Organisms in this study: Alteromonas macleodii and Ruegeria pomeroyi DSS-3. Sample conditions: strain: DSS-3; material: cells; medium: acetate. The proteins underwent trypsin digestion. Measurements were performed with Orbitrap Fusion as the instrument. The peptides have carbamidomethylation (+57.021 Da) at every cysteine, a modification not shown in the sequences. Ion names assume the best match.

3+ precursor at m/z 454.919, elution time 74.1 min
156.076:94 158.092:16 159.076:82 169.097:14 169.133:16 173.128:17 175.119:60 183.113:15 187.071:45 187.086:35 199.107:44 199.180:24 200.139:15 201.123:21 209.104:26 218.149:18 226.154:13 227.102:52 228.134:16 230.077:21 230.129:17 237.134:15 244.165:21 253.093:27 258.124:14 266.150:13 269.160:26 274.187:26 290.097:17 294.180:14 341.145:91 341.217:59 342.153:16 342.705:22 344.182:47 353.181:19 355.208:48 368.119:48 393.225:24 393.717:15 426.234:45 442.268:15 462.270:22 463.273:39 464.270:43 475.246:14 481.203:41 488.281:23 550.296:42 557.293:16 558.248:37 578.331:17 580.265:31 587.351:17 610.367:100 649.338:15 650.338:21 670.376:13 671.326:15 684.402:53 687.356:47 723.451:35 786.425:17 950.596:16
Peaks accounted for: 218.149 y2 +AK | 355.208 y3 +H | 610.367 y6 +GVV | 723.451 y7 +I | 187.071 b2 +GE | 200.139 y2-18 | 201.123 y2-17 | 159.076 a2
Possible peptides:
#1 GEPENIIGVVHAK (confidence 0.99)
Mods: none; Explained intensity: 19%; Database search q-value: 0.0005; Precursor neutral mass: 1361.735 Da